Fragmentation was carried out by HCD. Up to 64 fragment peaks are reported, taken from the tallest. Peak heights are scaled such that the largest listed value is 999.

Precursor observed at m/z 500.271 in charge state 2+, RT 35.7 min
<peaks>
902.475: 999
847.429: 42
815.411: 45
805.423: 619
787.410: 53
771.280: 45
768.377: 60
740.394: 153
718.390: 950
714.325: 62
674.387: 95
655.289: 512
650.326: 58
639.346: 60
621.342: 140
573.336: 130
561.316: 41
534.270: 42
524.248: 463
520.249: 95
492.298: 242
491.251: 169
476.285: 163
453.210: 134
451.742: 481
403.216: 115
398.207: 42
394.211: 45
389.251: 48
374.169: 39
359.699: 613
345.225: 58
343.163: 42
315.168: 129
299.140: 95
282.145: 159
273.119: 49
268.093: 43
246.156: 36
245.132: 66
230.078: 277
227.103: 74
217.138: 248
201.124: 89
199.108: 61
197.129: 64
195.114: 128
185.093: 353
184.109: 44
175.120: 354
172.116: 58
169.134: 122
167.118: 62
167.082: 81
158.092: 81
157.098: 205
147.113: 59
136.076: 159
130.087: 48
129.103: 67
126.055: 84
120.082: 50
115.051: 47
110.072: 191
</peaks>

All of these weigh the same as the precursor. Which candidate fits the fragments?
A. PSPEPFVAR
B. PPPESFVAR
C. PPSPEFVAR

Candidate C, PPSPEFVAR.

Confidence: confident, 99%
Labelled peaks: 902.475 = y8 | 718.390 = y6 | 805.423 = y7 | 359.699 = y6 2+ | 451.742 = y8 2+ | 175.120 = y1 | 185.093 = int(PS) | 492.298 = y4 | 157.098 = int(PS-CO) | 282.145 = b3 | 621.342 = y5 | 195.114 = b2 | 403.216 = y7 2+ | 167.082 = int(PS-H2O) | 158.092 = y1-NH3 | 227.103 = int(PE) | 167.118 = a2 | 199.108 = int(PE-CO) | 345.225 = y3 | 787.410 = y7-H2O | 120.082 = immonium F | 394.211 = y7-H2O 2+ | 246.156 = y2